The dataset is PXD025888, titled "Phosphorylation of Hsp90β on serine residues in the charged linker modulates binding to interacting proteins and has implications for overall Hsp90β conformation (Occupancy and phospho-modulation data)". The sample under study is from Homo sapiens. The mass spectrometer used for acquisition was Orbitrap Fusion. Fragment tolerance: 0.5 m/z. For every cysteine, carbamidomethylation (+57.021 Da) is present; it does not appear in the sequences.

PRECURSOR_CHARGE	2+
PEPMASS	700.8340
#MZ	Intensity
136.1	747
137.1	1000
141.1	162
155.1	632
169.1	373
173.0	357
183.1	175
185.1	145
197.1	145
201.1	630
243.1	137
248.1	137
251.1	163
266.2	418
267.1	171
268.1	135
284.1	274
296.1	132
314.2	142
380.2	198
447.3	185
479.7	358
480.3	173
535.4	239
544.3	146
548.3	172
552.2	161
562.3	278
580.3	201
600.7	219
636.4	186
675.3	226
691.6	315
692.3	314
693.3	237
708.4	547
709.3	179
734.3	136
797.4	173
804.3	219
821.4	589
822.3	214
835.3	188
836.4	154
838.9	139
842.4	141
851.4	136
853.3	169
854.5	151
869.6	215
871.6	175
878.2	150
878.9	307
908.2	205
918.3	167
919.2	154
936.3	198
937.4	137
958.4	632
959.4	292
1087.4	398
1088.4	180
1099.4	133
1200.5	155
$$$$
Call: EALEHLCTYEK[+8.0142]
Reliability: very strong
PTMs: a heavy SILAC label on K11 | Calculated mass: 1399.6533 Da | Explained intensity: 65% | Taxon: Homo sapiens | Observed mass: 1399.653 Da
Annotated peaks: 136.1 -> imm Y; 137.1 -> y1-H2O; 155.1 -> y1; 173.0 -> a2; 183.1 -> b2-H2O; 201.1 -> b2; 266.2 -> y2-H2O; 284.1 -> y2; 296.1 -> b3-H2O; 314.2 -> b3; 447.3 -> y3; 479.7 -> y7++; 544.3 -> y8++; 548.3 -> y4; 552.2 -> a5; 562.3 -> b5-H2O; 580.3 -> b5; 636.4 -> y10++; 675.3 -> b6-H2O; 691.6 -> precursor-H2O++; 708.4 -> y5; 709.3 -> y5 13C; 821.4 -> y6; 822.3 -> y6 13C; 835.3 -> b7-H2O; 853.3 -> b7; 936.3 -> b8-H2O; 937.4 -> b8-H2O 13C; 958.4 -> y7; 959.4 -> y7 13C; 1087.4 -> y8; 1088.4 -> y8 13C; 1200.5 -> y9